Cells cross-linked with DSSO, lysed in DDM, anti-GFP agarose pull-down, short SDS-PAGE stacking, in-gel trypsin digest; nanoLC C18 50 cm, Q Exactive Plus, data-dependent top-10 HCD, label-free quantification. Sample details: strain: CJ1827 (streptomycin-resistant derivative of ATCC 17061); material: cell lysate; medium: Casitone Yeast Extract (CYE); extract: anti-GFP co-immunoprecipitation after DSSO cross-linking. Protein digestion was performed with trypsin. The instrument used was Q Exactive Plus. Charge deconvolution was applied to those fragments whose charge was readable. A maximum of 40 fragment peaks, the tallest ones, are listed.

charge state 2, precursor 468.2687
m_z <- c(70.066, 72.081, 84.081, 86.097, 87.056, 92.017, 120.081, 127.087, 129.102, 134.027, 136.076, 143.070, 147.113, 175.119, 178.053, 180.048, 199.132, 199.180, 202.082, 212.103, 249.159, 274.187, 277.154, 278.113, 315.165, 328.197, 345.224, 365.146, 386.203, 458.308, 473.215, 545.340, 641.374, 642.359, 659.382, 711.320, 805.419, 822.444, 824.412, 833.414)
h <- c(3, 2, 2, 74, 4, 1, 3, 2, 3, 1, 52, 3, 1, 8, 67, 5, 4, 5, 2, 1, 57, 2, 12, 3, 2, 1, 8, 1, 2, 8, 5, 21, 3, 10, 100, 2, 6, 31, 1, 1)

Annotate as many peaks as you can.
175.119 y1 +R
274.187 y2 +V
345.224 y3 +A
458.308 y4 +L
545.340 y5 +S
659.382 y6 +N
822.444 y7 +Y
277.154 b2 +LY
328.197 y3-NH3
641.374 y6-H2O
642.359 y6-NH3
805.419 y7-NH3
249.159 a2
202.082 NS internal
278.113 YN internal
315.165 NSL internal
365.146 YNS internal
386.203 NSLA internal
72.081 immonium V
86.097 immonium L/I
87.056 immonium N
136.076 immonium Y

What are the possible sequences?
LYNSLAVR
Assignment confidence: 0.99
Other contenders: n/a

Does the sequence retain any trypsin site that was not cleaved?
No missed sites.

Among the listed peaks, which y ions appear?
y1, y2, y3, y4, y5, y6 and y7.